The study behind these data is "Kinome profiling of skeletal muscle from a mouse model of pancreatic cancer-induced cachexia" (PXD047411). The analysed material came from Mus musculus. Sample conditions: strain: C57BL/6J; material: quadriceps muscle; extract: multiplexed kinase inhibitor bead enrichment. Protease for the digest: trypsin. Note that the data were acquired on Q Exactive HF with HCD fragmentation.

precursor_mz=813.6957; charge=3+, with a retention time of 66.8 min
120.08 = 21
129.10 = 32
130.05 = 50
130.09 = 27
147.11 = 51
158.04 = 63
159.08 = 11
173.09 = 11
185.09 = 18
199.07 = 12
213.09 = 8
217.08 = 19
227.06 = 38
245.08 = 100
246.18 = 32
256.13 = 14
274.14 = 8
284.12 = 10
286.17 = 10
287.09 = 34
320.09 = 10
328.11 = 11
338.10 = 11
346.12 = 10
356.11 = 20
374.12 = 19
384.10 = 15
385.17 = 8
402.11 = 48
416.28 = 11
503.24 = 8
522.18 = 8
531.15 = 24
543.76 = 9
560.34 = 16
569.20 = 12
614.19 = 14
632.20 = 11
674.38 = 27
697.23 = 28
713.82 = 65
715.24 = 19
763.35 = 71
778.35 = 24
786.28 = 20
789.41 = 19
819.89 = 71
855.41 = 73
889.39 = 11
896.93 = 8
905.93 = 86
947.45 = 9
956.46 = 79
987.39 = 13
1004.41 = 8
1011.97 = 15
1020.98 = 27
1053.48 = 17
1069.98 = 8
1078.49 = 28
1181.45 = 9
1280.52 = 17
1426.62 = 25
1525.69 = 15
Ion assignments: [(147.11, "y1 +K"), (778.35, "y7"), (1053.48, "y9 +FQ"), (889.39, "b7"), (1004.41, "b8 +D"), (129.10, "y1-18"), (130.09, "y1-17"), (173.09, "y3-18^2"), (987.39, "b8-17"), (120.08, "immonium F")]
Proposed sequence: QMYSHIEDPGEVFQGQETESK - probable
Modifications: none
Mass error: -1.8 ppm
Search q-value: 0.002
From protein: Isoform 3 of Titin (Ttn, A2ASS6-3)
Location: 4570-4590
Species: Mus musculus
Precursor neutral mass: 2438.065 Da